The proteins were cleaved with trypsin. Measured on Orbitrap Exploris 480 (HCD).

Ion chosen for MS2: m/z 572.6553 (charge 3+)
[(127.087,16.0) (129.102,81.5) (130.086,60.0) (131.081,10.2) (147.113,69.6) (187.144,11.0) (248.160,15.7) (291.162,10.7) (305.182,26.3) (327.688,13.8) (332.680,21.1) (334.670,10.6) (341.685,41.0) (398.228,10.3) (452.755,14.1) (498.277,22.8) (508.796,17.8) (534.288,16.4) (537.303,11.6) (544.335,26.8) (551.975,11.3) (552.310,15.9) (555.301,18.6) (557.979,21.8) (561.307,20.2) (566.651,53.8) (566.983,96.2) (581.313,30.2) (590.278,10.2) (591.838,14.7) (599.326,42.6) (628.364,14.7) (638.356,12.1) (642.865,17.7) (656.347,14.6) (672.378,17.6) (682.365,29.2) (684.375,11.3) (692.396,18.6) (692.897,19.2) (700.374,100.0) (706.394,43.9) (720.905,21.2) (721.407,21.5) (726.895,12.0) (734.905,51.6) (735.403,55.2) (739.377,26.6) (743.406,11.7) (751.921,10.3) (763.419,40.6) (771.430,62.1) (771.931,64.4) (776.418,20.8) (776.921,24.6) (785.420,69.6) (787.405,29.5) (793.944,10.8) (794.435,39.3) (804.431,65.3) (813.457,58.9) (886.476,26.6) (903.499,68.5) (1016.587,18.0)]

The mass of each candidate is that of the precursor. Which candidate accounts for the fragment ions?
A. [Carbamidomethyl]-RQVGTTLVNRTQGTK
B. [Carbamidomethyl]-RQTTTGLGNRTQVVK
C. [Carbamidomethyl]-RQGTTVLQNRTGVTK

Answer: A
For the b and y ions, the match counts are 18 for A, 3 for B and 10 for C.

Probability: 0.85
Annotation: 129.102 is y1-H2O | 130.086 is y1-NH3 | 147.113 is y1 | 248.160 is y2 | 291.162 is b5-H2O^2+ | 305.182 is y3 | 341.685 is b6-H2O^2+ | 398.228 is b7-H2O^2+ | 498.277 is b4 | 508.796 is y9^2+ | 534.288 is y5 | 566.651 is prec-H2O^3+ | 566.983 is prec-NH3^3+ | 581.313 is b5-H2O | 591.838 is b10^2+ | 599.326 is b5 | 638.356 is y12^2+ | 672.378 is y6-H2O | 682.365 is b6-H2O | 700.374 is b6 | 706.394 is b12^2+ | 734.905 is b13^2+ | 735.403 is b13^2+ isotope | 743.406 is y14-NH3^2+ | 751.921 is y14^2+ | 776.418 is b14-H2O^2+ | 776.921 is b14-NH3^2+ | 785.420 is b14^2+ | 787.405 is y7-NH3 | 804.431 is y7 | 813.457 is b7 | 886.476 is y8-NH3 | 903.499 is y8 | 1016.587 is y9